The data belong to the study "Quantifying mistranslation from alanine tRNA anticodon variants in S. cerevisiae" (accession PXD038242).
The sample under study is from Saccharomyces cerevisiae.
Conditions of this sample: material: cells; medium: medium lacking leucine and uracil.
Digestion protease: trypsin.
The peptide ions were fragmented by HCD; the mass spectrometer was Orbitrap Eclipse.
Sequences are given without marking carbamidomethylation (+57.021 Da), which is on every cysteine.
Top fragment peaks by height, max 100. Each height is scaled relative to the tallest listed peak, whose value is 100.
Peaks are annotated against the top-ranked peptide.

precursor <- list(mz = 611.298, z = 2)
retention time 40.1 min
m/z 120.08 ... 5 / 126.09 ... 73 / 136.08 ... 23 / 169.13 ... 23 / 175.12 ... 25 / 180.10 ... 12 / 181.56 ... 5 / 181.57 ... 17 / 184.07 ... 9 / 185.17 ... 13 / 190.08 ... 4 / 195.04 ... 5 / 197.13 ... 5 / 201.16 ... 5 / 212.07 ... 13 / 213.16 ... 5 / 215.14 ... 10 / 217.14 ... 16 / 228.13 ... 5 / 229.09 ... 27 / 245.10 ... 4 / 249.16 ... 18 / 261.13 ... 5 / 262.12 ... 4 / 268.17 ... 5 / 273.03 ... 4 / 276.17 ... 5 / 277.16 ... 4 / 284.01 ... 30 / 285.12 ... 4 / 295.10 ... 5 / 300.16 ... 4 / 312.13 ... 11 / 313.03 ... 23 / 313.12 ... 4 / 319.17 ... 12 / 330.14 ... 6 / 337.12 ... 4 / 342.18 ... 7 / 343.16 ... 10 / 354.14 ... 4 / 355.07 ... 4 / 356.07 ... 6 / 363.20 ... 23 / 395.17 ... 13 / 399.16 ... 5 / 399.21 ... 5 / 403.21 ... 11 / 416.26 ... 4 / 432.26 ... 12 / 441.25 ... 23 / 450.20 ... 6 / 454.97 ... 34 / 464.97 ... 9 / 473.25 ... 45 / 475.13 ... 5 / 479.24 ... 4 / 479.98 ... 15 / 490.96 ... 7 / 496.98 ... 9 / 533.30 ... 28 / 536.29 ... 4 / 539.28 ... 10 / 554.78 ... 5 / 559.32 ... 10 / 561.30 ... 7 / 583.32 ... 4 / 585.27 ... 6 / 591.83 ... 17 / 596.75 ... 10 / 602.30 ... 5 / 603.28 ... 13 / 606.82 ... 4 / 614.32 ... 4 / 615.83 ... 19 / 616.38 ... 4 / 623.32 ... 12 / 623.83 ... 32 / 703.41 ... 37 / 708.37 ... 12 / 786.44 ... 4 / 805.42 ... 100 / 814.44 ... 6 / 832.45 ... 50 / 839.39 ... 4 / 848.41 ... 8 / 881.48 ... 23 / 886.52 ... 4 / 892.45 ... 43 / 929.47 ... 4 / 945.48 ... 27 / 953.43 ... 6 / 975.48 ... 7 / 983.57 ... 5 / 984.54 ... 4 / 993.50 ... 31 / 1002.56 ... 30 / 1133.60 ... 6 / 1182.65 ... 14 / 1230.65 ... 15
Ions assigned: 175.12 -> y1 +R; 319.17 -> y3 +GS; 432.26 -> y4 +I; 561.30 -> y5 +E; 708.37 -> y6 +F; 805.42 -> y7 +P; 403.21 -> y7 2+; 892.45 -> y8 +S; 993.50 -> y9 +T; 229.09 -> b2 +NN; 330.14 -> b3 +T; 212.07 -> b2-NH3; 312.13 -> b3-H2O; 313.12 -> b3-NH3; 399.16 -> b4-H2O; 300.16 -> int(EIG); 120.08 -> Imm-F
Plausible peptides: {"NNTSPFEIGSR": "99%"}
Chemical formula: C51H80N16O19
Monoisotopic mass: 1220.5786 Da
Matched intensity: 24%
Protein match: Cleavage factor two protein 2 (CFT2, Q12102)
Protein positions: 312-322
Organism: Saccharomyces cerevisiae
Residues the ladder does not order: G9-S10